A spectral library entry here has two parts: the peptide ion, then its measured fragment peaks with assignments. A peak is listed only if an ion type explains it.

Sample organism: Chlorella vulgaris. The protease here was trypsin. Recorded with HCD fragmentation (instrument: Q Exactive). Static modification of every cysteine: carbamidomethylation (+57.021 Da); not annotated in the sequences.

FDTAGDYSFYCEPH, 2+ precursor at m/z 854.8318
<peaks>
102.055  12 "immonium E"
110.072  23 "immonium H"
120.081  100 "immonium F"
136.076  36 "immonium Y"
145.097  15 "int TA-CO"
155.081  15 "int TA-H2O"
156.076  36 "y1"
173.092  11 "int TA"
212.102  5 "int TAG-H2O"
230.114  5 "int TAG"
235.118  27 "y2-H2O"
244.093  6 "int AGD"
251.102  5 "int YS"
253.129  83 "y2"
263.102  36 "b2"
345.139  12 "int DTAG"
346.141  20 "b3-H2O"
364.152  23 "b3"
382.170  7 "y3"
417.172  7 "b4-H2O"
542.202  8 "y4"
705.269  18 "y5"
852.337  6 "y6"
939.364  15 "y7"
1274.467  15 "y10"
</peaks>
Estimated probability: 0.99